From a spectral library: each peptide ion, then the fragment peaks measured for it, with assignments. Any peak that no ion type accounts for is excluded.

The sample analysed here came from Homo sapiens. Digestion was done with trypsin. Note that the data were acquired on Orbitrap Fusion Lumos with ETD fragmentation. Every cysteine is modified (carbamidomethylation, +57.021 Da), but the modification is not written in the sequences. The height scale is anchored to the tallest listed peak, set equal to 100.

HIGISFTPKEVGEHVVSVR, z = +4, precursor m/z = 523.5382
159.100	81	z1
175.119	17	y1
268.176	80	c2
325.198	42	c3
345.200	22	z3
361.218	15	y3
438.282	44	c4
444.268	18	z4
499.792	32	c9(2+)
525.314	79	c5
547.789	17	z10(2+)
611.837	31	z11(2+)
613.847	35	c11(2+)
642.359	42	c12(2+)
642.859	46	c12(2+) M+1
672.383	96	c6
710.887	59	z13(2+)
775.410	31	c14(2+)
784.421	100	z14(2+)
809.441	21	z7
810.442	26	z7+H
827.937	69	z15(2+)
884.478	23	z16(2+)
884.980	39	z16(2+) M+1
912.989	50	z17(2+)
967.528	69	c18(2+)
968.028	95	c18(2+) M+1
998.578	28	c9
1094.570	33	z10
1421.780	22	z13+H
1568.833	25	z14+H
1569.843	41	z14+H M+1
1825.976	22	z17+H
1826.977	27	z17+H M+1
Certainty: very high

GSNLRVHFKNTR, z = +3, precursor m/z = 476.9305
159.100	39	z1
260.148	39	z2
374.191	56	z3
502.286	59	z4
545.316	75	c5
577.838	15	z9(2+)
634.858	42	z10(2+)
644.383	100	c6
649.354	79	z5
678.375	19	z11(2+)
781.442	67	c7
786.413	76	z6
885.482	57	z7
901.499	11	y7
928.510	60	c8
1056.605	47	c9
1155.674	50	z9+H
1170.647	31	c10
1269.713	26	z10+H
1271.694	51	c11
Certainty: very high

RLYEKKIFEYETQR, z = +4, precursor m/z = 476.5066
159.100	36	z1
174.135	65	c1
287.159	28	z2
287.219	83	c2
303.178	6	y2
388.206	49	z3
404.225	5	y3
418.261	84	c6(2+)
450.282	90	c3
474.803	75	c7(2+)
517.249	76	z4
533.267	7	y4
548.337	83	c8(2+)
579.325	100	c4
599.306	17	z9(2+)
612.859	66	c9(2+)
663.352	100	z10(2+)
680.312	59	z5
694.390	76	c10(2+)
694.891	86	c10(2+) M+1
696.332	20	y5
707.420	21	c5
727.874	68	z11(2+)
728.375	75	z11(2+) M+1
758.912	31	c11(2+)
759.413	53	c11(2+) M+1
809.355	86	z6
809.404	44	z12(2+)
809.438	15	c12(2+)
825.373	15	y6
865.948	43	z13(2+)
866.449	56	z13(2+) M+1
873.466	39	c13(2+)
873.966	47	c13(2+) M+1
956.423	55	z7
1069.507	44	z8
1095.665	9	c8
1198.608	12	z9+H
1326.704	31	z10+H
1387.770	11	c10
1388.780	16	c10 M+1
1455.744	42	z11+H
1731.893	10	z13+H
1732.899	19	z13+H M+1
Certainty: very high

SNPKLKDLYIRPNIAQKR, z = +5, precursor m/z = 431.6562
159.100	64	z1
287.195	67	z2
303.214	13	y2
316.161	40	c3
343.221	27	c6(2+)
400.735	20	c7(2+)
414.911	68	z10(3+)
415.254	43	z3
444.256	85	c4
452.606	20	z11(3+)
483.789	81	z8(2+)
486.290	55	z4
519.634	39	c13(3+)
557.336	15	c5
571.341	65	z14(3+)
581.008	41	c15(3+)
595.351	53	c10(2+)
599.374	47	z5
614.039	25	z15(3+)
614.374	31	z15(3+) M+1
621.864	13	z10(2+)
623.695	24	c16(3+)
666.393	49	c17(3+)
666.727	100	c17(3+) M+1
678.405	12	z11(2+)
684.405	13	z17(3+)
685.435	25	c6
735.916	10	z12(2+)
736.422	14	z12(2+) M+1
800.463	37	c7
835.493	12	c14(2+)
913.545	75	c8
935.036	15	c16(2+)
967.578	12	z8+H
999.084	14	c17(2+)
999.590	31	c17(2+) M+1
Certainty: very high